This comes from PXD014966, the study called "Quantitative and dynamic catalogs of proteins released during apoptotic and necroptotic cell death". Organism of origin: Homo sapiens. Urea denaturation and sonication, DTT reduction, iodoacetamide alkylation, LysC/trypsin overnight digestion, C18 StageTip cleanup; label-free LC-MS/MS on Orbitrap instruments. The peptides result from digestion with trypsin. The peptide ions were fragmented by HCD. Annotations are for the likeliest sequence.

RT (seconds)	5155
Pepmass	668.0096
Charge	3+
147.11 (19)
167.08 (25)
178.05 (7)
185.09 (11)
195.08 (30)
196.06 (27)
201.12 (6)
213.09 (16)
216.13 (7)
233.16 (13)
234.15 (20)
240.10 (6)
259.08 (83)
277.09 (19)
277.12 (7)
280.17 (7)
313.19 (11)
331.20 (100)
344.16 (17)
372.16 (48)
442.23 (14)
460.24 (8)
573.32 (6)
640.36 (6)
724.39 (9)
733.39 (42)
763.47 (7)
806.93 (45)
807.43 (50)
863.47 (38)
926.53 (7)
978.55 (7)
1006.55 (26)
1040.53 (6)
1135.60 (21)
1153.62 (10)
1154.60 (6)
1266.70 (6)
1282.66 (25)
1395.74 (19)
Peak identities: y3 at 331.20, b2-H2O at 259.08, y14(2+) iso1 at 807.43, b3-H2O at 372.16, y14(2+) at 806.93, y13(2+) at 733.39, y15(2+) at 863.47, internal PS-H2O at 167.08, y2 at 234.15, b2 at 277.09, y1 at 147.11, b2-CH4SO at 213.09, y4-H2O at 442.23, internal PS at 185.09, y3-H2O at 313.19, y13-H2O(2+) at 724.39, y4 at 460.24, internal PRPWIL at 763.47, y2-H2O at 216.13, internal FE at 277.12, y11(2+) at 640.36, y5 at 573.32
Top hit: EM(ox)LFEGGPRPWILEPSK, probability 99%
Modifications: oxidation on M2
Chemical formula: C92H140N22O26S
Theoretical neutral mass: 2001.0030 Da
Precursor mass error: +2.0 ppm
Matched intensity: 71%
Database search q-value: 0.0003
From protein: Nuclear pore membrane glycoprotein 210 (NUP210, Q8TEM1)
Location: 661-677
Protein's organism: Homo sapiens
Precursor neutral mass: 2001.007 Da
Residues whose order the peaks leave open: E1-M2, E5-G6, G7-I12